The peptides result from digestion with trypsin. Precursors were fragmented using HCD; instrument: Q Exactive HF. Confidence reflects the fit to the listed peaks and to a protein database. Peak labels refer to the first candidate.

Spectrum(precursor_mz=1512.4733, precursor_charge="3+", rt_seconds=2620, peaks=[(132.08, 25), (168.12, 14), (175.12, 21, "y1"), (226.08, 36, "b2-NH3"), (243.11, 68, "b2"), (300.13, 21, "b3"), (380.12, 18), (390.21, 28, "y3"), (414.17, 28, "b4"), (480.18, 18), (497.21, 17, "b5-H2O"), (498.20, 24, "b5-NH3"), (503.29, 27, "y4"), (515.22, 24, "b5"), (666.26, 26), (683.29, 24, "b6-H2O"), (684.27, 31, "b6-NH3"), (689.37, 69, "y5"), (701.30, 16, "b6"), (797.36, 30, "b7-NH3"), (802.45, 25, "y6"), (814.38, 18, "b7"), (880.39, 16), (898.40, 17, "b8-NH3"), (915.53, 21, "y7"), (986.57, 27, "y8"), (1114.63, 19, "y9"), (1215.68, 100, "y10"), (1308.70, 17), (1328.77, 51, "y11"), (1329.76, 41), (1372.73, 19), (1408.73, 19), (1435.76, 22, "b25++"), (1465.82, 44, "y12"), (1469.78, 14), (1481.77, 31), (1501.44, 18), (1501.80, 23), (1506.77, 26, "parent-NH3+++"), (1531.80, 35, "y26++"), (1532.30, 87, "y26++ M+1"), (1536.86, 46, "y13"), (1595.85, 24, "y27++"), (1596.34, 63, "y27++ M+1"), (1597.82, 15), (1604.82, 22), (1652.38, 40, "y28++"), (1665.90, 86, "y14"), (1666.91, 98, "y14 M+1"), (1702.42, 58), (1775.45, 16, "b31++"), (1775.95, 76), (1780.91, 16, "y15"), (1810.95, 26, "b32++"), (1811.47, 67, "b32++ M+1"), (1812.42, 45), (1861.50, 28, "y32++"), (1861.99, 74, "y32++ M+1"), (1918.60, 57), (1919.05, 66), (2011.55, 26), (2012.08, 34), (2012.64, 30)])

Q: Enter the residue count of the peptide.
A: Residue count: 39.

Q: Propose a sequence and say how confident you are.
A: NQGNTWLTAFVLKTFAQARAYIFIDEAHITQALIWLSQR (prob. 0.99)